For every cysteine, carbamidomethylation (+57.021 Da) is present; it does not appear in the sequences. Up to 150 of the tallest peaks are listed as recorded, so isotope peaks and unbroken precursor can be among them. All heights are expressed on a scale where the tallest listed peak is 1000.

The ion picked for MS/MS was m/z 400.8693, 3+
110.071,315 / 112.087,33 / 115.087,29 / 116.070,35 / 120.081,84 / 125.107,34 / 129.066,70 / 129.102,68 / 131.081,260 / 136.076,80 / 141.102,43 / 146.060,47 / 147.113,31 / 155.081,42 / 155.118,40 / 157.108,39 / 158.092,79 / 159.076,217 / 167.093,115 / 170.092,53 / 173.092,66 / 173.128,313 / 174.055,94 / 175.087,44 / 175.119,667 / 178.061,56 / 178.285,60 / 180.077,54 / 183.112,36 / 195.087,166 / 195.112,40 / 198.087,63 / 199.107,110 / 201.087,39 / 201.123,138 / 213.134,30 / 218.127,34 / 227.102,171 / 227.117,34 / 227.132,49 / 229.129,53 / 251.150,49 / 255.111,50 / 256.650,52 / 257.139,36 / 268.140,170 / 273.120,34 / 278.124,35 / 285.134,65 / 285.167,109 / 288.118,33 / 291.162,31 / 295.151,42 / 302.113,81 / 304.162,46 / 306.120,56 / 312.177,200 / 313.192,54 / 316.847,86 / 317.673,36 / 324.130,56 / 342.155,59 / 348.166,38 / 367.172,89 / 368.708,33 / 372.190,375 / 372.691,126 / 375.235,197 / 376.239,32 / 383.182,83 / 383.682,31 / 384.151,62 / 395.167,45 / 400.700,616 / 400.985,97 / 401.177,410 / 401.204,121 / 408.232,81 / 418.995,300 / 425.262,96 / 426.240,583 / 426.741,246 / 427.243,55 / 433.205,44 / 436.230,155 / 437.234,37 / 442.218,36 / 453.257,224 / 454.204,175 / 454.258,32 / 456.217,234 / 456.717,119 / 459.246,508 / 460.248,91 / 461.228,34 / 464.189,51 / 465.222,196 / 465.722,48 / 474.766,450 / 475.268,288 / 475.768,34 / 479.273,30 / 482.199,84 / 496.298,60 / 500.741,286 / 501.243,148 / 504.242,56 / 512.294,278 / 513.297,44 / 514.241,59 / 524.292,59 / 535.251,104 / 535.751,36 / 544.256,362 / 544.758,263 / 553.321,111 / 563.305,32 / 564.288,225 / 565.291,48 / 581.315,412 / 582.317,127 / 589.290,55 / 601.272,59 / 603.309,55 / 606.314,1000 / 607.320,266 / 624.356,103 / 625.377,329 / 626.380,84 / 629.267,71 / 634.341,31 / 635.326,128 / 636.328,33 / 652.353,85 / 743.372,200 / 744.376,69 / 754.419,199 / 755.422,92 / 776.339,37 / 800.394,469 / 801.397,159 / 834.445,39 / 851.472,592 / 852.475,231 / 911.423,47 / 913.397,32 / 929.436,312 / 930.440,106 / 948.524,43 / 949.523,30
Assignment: LSAEGHFFHR - confident
Modified residues: none | Elemental formula: C55H77N17O14 | Error: +2.1 ppm | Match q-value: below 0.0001 | Protein match: [F-actin]-monooxygenase MICAL2 (MICAL2, O94851) | Species: Homo sapiens | Neutral mass: 1199.586 Da
Matched peaks:
110.071 Imm-H
112.087 Imm-R-NH3
120.081 Imm-F
131.081 int SA-CO
157.108 y1-H2O
158.092 y1-NH3
159.076 int SA
167.093 int GH-CO
173.092 int AE-CO
173.128 a2
175.119 y1
183.112 b2-H2O
195.087 int GH
201.087 int AE
201.123 b2
257.139 int HF-CO
285.134 int HF
288.118 int SAE
295.151 y2-NH3
306.120 int EGH-H2O
312.177 y2
324.130 int EGH
342.155 int GHF
372.190 y5²⁺
372.691 y5²⁺ 13C
395.167 int AEGH
442.218 y3-NH3
456.217 y7-H2O²⁺
456.717 y7-H2O²⁺ 13C
459.246 y3
460.248 y3 13C
465.222 y7²⁺
465.722 y7²⁺ 13C
500.741 y8²⁺
501.243 y8²⁺ 13C
535.251 y9-H2O²⁺
535.751 y9-H2O²⁺ 13C
544.256 y9²⁺
544.758 y9²⁺ 13C
589.290 y4-NH3
606.314 y4
607.320 y4 13C
743.372 y5
744.376 y5 13C
800.394 y6
801.397 y6 13C
911.423 y7-H2O
929.436 y7
930.440 y7 13C

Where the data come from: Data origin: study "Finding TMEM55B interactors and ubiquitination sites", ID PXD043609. The analysed material came from Homo sapiens. Sample details: strain: U2OS; material: cells; genotype: overexpression of TMEM55B-GFP; extract: GFP immunoprecipitation, gel bands. The peptides come from proteins digested with trypsin. Which instrument and fragmentation? Orbitrap Fusion Lumos and HCD.